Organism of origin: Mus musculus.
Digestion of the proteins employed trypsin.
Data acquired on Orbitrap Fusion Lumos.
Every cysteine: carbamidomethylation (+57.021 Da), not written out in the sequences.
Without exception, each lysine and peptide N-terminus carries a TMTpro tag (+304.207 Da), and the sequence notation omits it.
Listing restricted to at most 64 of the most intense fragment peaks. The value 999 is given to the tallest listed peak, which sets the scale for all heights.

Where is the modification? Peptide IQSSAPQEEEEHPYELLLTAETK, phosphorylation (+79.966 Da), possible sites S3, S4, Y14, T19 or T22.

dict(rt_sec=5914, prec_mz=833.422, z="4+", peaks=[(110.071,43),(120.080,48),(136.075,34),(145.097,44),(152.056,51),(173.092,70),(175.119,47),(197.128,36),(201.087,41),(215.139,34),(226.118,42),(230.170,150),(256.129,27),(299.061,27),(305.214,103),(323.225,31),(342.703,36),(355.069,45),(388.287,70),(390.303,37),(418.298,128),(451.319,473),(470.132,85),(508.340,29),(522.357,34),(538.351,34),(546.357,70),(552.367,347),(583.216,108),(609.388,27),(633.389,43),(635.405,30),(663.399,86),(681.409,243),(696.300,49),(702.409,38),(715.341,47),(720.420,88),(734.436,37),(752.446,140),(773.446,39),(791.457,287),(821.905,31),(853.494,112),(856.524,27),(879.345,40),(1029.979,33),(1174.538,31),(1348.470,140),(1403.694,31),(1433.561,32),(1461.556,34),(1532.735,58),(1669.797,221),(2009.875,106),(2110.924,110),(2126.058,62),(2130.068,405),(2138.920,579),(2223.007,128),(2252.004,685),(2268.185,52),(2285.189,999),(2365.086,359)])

The modification must be on Y14, not on T19, to fit b15 at 2138.920, b16 at 2252.004 and b17 at 2365.086. The observation of b15 at 2138.920, b16 at 2252.004 and b17 at 2365.086 is consistent with Y14 and inconsistent with T22. There is a fit between b4 at 720.420, b11 at 1532.735 and b12 at 1669.797 and Y14, and none between b4 at 720.420, b11 at 1532.735 and b12 at 1669.797 and S4. Answer: Y14 (IQSSAPQEEEEHPY(+79.97)ELLLTAETK).

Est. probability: 95%
Fragment assignments: imm. H = 110.071, imm. Y = 136.075, TA-CO internal = 145.097, TA internal = 173.092, LT-H2O internal = 197.128, AE internal = 201.087, LT internal = 215.139, PQ internal = 226.118, SAP internal = 256.129, intact tag = 305.214, a1 = 390.303, b1 = 418.298, y1 = 451.319, PY(+79.97)E internal = 470.132, b2 = 546.357, y2 = 552.367, PY(+79.97)EL internal = 583.216, b3 = 633.389, y3-H2O = 663.399, y3 = 681.409, PY(+79.97)ELL internal = 696.300, b4-H2O = 702.409, b4 = 720.420, y4-H2O = 734.436, y4 = 752.446, b5-H2O = 773.446, b5 = 791.457, y5 = 853.494, b17-NH3++ = 1174.538, b10 = 1403.694, b11 = 1532.735, b12 = 1669.797, b14 = 2009.875, a15 = 2110.924, b15 = 2138.920, b16 = 2252.004, b17 = 2365.086